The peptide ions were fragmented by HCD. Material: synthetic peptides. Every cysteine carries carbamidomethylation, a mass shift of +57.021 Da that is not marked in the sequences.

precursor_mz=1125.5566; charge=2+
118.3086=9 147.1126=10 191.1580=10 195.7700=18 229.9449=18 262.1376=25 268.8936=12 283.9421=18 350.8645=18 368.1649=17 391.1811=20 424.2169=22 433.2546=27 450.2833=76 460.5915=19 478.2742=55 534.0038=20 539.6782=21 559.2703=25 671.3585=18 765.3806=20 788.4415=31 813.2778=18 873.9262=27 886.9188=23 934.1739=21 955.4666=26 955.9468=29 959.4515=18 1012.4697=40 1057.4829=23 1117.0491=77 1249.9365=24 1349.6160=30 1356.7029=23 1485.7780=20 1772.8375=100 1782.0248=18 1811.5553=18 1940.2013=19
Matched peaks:
147.1126: y1
262.1376: y2
391.1811: y3
450.2833: a4
478.2742: b4
671.3585: b6-H2O
765.3806: y6
788.4415: b7
873.9262: b14++
886.9188: y14++
955.4666: y15++
1012.4697: y16++
1057.4829: y8
1117.0491: parent-NH3++
1356.7029: b11
1772.8375: y14
Putative peptide: LLNHPNVIEYYENFLEDK, probability 0.99
Theoretical neutral mass: 2249.1004 Da | Backbone bonds with an ion: 11 of 17